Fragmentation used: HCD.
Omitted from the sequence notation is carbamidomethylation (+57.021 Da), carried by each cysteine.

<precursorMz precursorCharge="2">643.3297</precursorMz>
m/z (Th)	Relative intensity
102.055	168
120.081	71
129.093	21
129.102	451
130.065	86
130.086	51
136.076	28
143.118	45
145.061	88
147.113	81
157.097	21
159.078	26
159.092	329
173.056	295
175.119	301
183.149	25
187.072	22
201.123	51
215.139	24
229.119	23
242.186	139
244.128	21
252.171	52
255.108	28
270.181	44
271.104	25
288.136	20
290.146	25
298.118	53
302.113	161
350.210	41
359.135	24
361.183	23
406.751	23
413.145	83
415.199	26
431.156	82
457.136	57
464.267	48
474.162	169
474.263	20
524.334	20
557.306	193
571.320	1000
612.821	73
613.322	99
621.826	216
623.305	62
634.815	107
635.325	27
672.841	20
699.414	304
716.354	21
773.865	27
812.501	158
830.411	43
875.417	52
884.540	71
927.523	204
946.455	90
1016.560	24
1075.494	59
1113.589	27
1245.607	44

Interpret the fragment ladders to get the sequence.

Charge 2+ and m/z 643.3297 put the neutral mass of the precursor at 1284.645 Da.

y series | from C-terminus | start H2O + H+ (19.018):
y1 175.119: +156.101 = R
y2 290.146: +115.027 = D
y3 361.183: +71.037 = A
y4 474.263: +113.080 = L/I
y5 571.320: +97.057 = P
y6 699.414: +128.094 = K
y7 812.501: +113.087 = L/I
y8 927.523: +115.022 = D
Mass difference, last y ion to MH+: 358.13 = a gap of unknown composition

Here is the b series, read from the N-terminus and starting from a proton (1.007):
b ion 173.056: +172.049 = a gap that may be D + G (this step gives no order)
b ion 359.135: +186.079 = W
b ion 474.162: +115.027 = D

These singly charged ions give only part of the sequence: [172.049]WDLKPLADR. L stands for leucine or isoleucine, which have the same mass.

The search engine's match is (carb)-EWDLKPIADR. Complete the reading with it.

(carb)-E accounts for the 172.049 gap (calc. 172.048).
The whole peptide comes to 1284.646 Da, against 1284.645 measured.

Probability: 99%
Fragment annotation: 571.32: y5 | 159.09: imm W | 699.41: y6 | 175.12: y1 | 173.06: b1 | 927.52: y8 | 557.31: y9^2+ | 474.16: b3 | 102.06: imm E | 302.11: internal WD | 812.50: y7 | 242.19: internal LK | 634.82: prec-NH3^2+ | 145.06: a1 | 201.12: internal DL-CO | 464.27: y8^2+ | 350.21: y6^2+ | 415.20: internal WDL | 159.08: internal AD-CO | 290.15: y2 | 359.14: b2 | 361.18: y3 | 229.12: internal DL | 406.75: y7^2+ | 187.07: internal AD | 474.26: y4